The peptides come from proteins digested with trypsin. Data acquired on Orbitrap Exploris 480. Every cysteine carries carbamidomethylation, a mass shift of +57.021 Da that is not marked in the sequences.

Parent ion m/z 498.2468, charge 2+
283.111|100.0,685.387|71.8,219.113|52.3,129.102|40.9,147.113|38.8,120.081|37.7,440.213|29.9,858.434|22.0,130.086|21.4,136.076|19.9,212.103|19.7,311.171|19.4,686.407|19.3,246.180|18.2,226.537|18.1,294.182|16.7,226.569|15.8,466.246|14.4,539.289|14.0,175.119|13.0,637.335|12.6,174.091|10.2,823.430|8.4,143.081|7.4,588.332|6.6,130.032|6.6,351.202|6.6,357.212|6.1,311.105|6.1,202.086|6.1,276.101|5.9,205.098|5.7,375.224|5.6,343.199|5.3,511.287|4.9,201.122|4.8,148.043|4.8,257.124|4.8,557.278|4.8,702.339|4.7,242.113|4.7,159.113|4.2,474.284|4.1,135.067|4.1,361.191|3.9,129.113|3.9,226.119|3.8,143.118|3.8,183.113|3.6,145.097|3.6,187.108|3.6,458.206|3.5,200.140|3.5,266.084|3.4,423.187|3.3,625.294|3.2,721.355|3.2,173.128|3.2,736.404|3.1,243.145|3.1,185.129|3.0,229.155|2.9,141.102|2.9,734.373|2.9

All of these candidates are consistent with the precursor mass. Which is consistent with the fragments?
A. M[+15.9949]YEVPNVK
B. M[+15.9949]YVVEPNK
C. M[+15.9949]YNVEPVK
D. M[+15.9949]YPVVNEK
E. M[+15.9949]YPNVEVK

It is E, M[+15.9949]YPNVEVK. b and y ions matched to peaks: 5 for A, 4 for B, 5 for C, 5 for D and 7 for E.

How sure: confident
Interpreted peaks:
129.102	y1-H2O
130.086	y1-NH3
136.076	imm. Y
147.113	y1
229.155	y2-NH3
246.180	y2
283.111	a2
311.105	b2
311.171	internal-PNV
343.199	y6²⁺
357.212	y3-H2O
375.224	y3
440.213	internal-PNVE
466.246	p-CH4SO²⁺
588.332	y5
685.387	y6